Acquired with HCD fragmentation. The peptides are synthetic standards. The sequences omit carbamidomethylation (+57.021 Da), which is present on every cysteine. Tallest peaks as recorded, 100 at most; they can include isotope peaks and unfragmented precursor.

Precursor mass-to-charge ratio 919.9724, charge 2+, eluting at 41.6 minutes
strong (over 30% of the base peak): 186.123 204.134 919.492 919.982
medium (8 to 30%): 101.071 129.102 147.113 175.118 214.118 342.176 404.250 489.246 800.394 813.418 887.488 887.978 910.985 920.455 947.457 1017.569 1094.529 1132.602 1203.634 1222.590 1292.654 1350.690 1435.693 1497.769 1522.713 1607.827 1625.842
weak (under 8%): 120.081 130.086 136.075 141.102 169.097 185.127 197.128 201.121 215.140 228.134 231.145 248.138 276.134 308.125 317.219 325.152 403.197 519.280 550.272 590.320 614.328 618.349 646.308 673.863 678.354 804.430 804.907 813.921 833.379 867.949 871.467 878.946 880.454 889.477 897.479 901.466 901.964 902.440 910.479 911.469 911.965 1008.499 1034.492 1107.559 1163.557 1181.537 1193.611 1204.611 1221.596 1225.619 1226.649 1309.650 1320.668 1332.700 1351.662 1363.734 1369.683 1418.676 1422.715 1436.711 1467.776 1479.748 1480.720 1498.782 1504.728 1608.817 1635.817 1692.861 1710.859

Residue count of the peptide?
It has 17 residues.

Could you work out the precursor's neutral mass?
In daltons, 1837.930, from (m/z − 1.00728) × 2.

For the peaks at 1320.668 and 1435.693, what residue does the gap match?
Delta = 115.025; match: aspartate (D) (residue mass 115.027).

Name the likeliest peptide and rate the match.
NVQFFADGRSVVDSIGK
Posterior probability: 99%

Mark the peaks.
147.113 = y1, 204.134 = y2, 317.219 = y3, 404.250 = y4, 519.280 = y5, 618.349 = y6, 1017.569 = y10, 1132.602 = y11, 1203.634 = y12, 1350.690 = y13, 1497.769 = y14, 1625.842 = y15, 813.418 = y15++, 214.118 = b2, 342.176 = b3, 489.246 = b4, 1221.596 = b11, 1320.668 = b12, 1435.693 = b13, 1522.713 = b14, 1635.817 = b15, 129.102 = y1-H2O, 130.086 = y1-NH3, 1332.700 = y13-H2O, 1479.748 = y14-H2O, 1607.827 = y15-H2O, 804.907 = y15-NH3++, 325.152 = b3-NH3, 1418.676 = b13-NH3, 1504.728 = b14-H2O, 186.123 = a2, 1193.611 = a11, 911.469 = prec-NH3++, 201.121 = internal SI, 228.134 = internal VQ, 248.138 = internal QF-CO, 276.134 = internal QF, 101.071 = immonium Q, 120.081 = immonium F, 813.921 = y15++ isotope, 911.965 = prec-NH3++ isotope, 1498.782 = y14 isotope, 1608.817 = y15-H2O isotope

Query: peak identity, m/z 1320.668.
m/z 1320.668: b12, the first 12 residues (NVQFFADGRSVV), charge 1+.

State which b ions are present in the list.
b2, b3, b4, b11, b12, b13, b14 and b15.